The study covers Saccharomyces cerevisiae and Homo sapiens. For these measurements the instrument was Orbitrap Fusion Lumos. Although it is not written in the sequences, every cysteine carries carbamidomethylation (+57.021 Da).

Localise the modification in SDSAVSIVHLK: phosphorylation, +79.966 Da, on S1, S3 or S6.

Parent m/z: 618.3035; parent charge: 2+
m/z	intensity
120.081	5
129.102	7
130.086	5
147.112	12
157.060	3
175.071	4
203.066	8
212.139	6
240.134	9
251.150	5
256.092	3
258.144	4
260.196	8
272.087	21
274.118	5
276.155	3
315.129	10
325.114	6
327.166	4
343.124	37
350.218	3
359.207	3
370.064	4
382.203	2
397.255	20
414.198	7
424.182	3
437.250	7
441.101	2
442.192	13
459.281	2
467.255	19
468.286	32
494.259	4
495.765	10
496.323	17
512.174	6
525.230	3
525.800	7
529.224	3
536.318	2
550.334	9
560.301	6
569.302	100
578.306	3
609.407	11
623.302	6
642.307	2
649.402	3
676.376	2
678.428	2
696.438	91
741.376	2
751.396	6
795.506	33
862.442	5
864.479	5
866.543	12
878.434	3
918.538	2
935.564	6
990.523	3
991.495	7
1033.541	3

The location is S3: SDS[+79.9663]AVSIVHLK. b(2) at 203.066 and y(9) at 1033.541 can be explained by S3 but not by S1. The site that agrees with y(6) at 696.438, y(7) at 795.506 and y(8) at 866.543 is S3 and not S6.

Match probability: 0.99
Peak assignments: 129.102 = y(1)-H2O, 130.086 = y(1)-NH3, 147.112 = y(1), 175.071 = a(2), 203.066 = b(2), 240.134 = internal AVS-H2O, 251.150 = internal HL, 258.144 = internal AVS, 260.196 = y(2), 272.087 = b(3)-H3PO4, 343.124 = b(4)-H3PO4, 350.218 = internal IVH, 370.064 = b(3), 397.255 = y(3), 437.250 = internal SIVH, 441.101 = b(4), 442.192 = b(5)-H3PO4, 468.286 = y(9)-H3PO4^2, 496.323 = y(4), 525.800 = y(10)-H3PO4^2, 529.224 = b(6)-H3PO4, 609.407 = y(5), 642.307 = b(7)-H3PO4, 678.428 = y(6)-H2O, 696.438 = y(6), 741.376 = b(8)-H3PO4, 795.506 = y(7), 866.543 = y(8), 878.434 = b(9)-H3PO4, 935.564 = y(9)-H3PO4, 1033.541 = y(9)